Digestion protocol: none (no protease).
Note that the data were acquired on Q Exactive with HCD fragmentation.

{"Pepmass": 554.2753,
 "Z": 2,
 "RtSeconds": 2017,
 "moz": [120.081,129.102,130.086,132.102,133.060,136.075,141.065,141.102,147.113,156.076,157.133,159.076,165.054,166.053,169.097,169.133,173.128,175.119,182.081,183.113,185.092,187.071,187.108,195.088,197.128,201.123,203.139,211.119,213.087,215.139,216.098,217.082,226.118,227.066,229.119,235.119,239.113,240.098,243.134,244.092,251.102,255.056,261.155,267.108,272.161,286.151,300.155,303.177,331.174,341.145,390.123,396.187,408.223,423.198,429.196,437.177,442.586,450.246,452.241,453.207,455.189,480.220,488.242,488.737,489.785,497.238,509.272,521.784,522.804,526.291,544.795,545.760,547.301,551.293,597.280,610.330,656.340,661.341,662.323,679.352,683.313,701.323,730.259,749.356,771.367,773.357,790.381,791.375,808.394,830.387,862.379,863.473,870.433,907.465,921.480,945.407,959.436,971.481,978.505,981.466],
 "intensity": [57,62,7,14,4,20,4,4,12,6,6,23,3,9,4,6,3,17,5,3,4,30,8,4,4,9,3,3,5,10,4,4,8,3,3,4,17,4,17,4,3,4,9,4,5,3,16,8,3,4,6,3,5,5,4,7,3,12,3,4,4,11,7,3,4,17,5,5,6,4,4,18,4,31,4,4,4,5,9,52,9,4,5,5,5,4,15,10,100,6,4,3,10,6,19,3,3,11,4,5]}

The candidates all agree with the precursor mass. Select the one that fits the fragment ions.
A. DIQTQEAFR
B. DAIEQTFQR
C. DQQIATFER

Candidate B.

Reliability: very high
Annotated peaks: F immonium at 120.081 | a2 at 159.076 | y1 at 175.119 | b2 at 187.071 | int IE-CO at 215.139 | int IE at 243.134 | a3 at 272.161 | y2-NH3 at 286.151 | b3 at 300.155 | y2 at 303.177 | y5-H2O++ at 331.174 | y6-NH3++ at 396.187 | b4 at 429.196 | y3 at 450.246 | y7-H2O++ at 452.241 | parent-NH3++ at 545.760 | y4 at 551.293 | y5-H2O at 661.341 | y5-NH3 at 662.323 | y5 at 679.352 | y6-H2O at 790.381 | y6-NH3 at 791.375 | y6 at 808.394 | y7 at 921.480